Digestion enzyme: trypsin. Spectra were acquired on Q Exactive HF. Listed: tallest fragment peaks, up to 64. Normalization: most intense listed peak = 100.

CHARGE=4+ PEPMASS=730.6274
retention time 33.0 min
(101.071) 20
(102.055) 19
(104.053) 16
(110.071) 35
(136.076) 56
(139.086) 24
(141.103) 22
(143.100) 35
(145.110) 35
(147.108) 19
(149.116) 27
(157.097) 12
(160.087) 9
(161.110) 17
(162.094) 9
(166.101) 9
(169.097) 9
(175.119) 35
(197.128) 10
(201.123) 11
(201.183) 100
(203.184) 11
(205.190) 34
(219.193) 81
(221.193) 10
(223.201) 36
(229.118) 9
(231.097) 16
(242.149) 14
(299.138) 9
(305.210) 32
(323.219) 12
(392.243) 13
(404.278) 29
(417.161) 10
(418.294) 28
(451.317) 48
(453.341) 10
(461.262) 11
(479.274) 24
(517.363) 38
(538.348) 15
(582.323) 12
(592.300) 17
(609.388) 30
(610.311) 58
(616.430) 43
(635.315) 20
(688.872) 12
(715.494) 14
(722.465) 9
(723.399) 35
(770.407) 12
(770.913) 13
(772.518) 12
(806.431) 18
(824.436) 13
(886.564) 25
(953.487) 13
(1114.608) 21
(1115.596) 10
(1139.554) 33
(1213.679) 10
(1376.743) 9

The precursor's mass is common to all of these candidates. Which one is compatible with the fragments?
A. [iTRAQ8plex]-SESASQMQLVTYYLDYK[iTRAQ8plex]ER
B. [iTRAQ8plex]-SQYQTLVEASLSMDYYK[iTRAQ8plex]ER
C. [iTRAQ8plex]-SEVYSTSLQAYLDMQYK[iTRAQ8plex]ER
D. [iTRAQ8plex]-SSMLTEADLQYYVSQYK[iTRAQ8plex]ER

Option D: [iTRAQ8plex]-SSMLTEADLQYYVSQYK[iTRAQ8plex]ER. How many b and y ions does each candidate match? 2 for A, 2 for B, 2 for C and 13 for D.

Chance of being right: 99%
Labelled peaks:
101.071: imm(Q)
102.055: imm(E)
104.053: imm(M)
136.076: imm(Y)
175.119: y(1)
305.210: tag ion
392.243: b(1)
417.161: int. TEAD
461.262: b(2)-H2O
479.274: b(2)
582.323: a(3)
592.300: b(3)-H2O
610.311: b(3)
688.872: y(8)++
723.399: b(4)
770.407: y(9)++
770.913: y(9)++ isotope
806.431: b(5)-H2O
824.436: b(5)
953.487: b(6)
1114.608: y(6)
1139.554: b(8)
1213.679: y(7)
1376.743: y(8)